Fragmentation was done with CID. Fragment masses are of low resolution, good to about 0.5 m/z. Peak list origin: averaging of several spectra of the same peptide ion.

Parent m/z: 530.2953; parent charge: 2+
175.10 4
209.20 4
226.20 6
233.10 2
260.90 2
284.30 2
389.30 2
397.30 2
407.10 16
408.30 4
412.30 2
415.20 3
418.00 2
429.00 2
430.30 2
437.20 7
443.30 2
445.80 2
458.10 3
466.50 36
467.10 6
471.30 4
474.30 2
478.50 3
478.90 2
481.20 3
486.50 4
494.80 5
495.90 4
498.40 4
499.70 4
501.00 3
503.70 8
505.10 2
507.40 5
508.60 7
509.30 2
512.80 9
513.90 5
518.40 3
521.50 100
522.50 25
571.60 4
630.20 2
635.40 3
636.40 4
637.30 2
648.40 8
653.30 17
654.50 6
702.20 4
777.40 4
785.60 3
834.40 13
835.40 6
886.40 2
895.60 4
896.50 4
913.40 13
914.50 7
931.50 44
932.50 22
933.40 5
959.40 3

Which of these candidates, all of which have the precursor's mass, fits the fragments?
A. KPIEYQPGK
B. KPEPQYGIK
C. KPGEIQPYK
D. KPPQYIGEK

C. Series b and y, matched ions: 7 for A, 6 for B, 12 for C and 7 for D.

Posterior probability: 0.99
Assigned peaks: 521.50: precursor-H2O^2+ | 931.50: y8 | 466.50: y8^2+ | 932.50: y8 isotope | 653.30: b6 | 407.10: y3 | 834.40: y7 | 913.40: b8 | 648.40: y5 | 226.20: b2 | 835.40: y7 isotope | 896.50: b8-NH3 | 636.40: b6-NH3 | 777.40: y6 | 408.30: y3 isotope | 635.40: b6-H2O | 637.30: b6-NH3 isotope | 412.30: b4